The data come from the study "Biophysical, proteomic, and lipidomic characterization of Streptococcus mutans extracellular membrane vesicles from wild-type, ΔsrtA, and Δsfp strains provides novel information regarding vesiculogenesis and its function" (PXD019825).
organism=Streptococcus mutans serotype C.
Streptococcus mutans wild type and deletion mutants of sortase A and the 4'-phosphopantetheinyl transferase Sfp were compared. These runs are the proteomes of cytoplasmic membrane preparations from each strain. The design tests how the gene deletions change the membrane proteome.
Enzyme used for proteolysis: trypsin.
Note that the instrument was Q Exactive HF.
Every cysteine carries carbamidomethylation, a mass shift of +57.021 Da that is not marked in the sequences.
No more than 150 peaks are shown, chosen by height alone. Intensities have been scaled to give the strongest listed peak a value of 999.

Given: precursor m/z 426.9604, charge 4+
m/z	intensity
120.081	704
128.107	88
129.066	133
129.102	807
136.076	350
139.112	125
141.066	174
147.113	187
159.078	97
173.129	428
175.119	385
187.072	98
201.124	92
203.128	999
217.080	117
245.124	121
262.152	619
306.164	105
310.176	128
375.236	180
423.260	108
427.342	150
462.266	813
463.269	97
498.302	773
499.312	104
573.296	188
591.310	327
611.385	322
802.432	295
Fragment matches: y1 +R at 175.119 | y2 +S at 262.152 | y3 +L at 375.236 | y4 +S at 462.266 | y5 +E at 591.310 | b2 +AD at 187.072 | y2-NH3 at 245.124 | y5-H2O at 573.296 | a2 at 159.078 | F immonium at 120.081 | y4 isotope at 463.269
Rank 1: ADEDHFKASIESLSR 0.90
Modifications: none; Calculated mass: 1703.8115 Da; Explained intensity: 40%; Bond coverage: 6 of 14; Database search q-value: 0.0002; Protein: Glycine--tRNA ligase beta subunit (glyS, Q8CWY5); Taxon: Streptococcus mutans; Neutral mass: 1703.812 Da; Residues the ladder does not order: A1-D2, E3-I10